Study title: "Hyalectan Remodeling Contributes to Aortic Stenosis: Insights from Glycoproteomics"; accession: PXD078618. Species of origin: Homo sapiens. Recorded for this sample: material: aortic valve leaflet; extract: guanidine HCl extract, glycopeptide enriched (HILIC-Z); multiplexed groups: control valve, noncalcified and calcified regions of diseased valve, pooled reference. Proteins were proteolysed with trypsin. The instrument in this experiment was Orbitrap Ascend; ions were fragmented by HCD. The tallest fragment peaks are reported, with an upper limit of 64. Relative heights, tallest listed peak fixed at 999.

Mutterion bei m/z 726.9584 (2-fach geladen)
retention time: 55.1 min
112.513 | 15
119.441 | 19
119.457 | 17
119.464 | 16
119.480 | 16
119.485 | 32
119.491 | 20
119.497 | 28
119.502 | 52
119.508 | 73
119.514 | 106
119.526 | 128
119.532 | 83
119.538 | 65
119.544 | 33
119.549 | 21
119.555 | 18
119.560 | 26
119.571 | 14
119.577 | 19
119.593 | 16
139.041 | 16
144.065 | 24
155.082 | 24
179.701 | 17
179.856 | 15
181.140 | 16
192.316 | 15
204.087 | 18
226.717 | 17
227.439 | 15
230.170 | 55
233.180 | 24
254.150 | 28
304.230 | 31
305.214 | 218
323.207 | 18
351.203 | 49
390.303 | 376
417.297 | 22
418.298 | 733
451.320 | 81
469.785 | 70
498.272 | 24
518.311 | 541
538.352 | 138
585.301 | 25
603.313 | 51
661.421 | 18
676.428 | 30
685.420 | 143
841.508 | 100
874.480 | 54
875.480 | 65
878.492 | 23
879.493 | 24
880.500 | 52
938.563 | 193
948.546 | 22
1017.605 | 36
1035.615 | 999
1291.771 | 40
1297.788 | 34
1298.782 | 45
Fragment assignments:
ion	m/z
internal PG	155.082
internal PGV	254.150
tag ion	305.214
internal PPGV	351.203
a_1	390.303
b_1	418.298
y_1	451.320
y_6^2	469.785
internal PPGVF	498.272
y_7^2	518.311
y_2	538.352
internal PPGVFS	585.301
y_3	685.420
y_5	841.508
y_6	938.563
y_7-H2O	1017.605
y_7	1035.615
Ranked matches:
1) [+304.2071]-IPPGVFSK[+304.2071] | high
Chemical formula: C57[13C]14H115N11[15N]4O16 | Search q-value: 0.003 | Source protein: Prolargin (PRELP, P51888) | Position in protein: 186-193 | Species: Homo sapiens | Stretches of unproven order: G4-V5